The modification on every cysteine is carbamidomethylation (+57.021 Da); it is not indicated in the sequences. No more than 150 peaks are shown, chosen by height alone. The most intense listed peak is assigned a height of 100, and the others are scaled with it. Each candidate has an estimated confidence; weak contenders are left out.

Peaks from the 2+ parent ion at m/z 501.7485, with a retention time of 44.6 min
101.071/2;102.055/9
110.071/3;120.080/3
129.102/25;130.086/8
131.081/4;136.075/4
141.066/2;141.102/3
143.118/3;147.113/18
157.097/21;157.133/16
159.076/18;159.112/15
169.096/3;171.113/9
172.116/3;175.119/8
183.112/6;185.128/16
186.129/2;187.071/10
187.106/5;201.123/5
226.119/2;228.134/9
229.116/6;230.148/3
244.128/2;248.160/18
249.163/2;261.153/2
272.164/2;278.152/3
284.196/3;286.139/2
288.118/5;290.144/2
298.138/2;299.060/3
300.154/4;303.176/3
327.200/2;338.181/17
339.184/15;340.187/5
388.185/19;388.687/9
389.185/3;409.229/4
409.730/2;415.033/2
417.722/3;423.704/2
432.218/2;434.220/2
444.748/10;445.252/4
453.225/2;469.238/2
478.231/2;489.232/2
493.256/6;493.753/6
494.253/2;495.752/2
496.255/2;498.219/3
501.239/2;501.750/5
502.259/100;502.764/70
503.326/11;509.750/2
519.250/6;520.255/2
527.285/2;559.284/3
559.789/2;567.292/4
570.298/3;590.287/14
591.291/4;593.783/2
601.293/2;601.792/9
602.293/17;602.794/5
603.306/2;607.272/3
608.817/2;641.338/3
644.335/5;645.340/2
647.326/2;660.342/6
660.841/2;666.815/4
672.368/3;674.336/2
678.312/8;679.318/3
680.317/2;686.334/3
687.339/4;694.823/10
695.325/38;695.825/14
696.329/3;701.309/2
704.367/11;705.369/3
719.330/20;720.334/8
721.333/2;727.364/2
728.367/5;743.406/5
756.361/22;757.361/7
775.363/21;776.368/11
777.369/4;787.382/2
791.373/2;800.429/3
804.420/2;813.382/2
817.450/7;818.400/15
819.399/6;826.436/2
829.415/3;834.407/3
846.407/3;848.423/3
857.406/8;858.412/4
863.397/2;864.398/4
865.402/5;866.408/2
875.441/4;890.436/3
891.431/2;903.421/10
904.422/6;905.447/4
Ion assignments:
Imm-E: 102.055
a2: 129.102
y1-NH3: 130.086
y1: 147.113
b2: 157.097
internal-GAP: 226.119
b3: 228.134
y2: 278.152
internal-PAE: 298.138
y7^2: 388.185
y7^2 iso1: 388.687
y3-H2O: 389.185
y8^2: 423.704
y4: 478.231
internal-PAEAE: 498.219
precursor^2: 501.750
y5: 607.272
y6: 678.312
y6 iso1: 679.318
y6 iso2: 680.317
y7: 775.363
y7 iso1: 776.368
y7 iso2: 777.369
y8: 846.407
y9: 903.421
y9 iso1: 904.422
Ranked matches:
* VGAPAEAEMK [firm, 99%]
Intensity explained: 20%
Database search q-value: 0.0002
Residues the ladder does not order: A7-E8
Probable second peptide in the scan: ALVEASEAGR [z=2] - y1 175.119, b2 185.128, b3 284.196, y3 303.176, y4 432.218, y5 519.250, y6 590.287, y7 719.330, y8 818.400

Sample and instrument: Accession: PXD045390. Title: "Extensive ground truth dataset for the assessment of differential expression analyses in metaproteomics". Protease: trypsin. MS/MS on Orbitrap Exploris 480, fragmentation by HCD.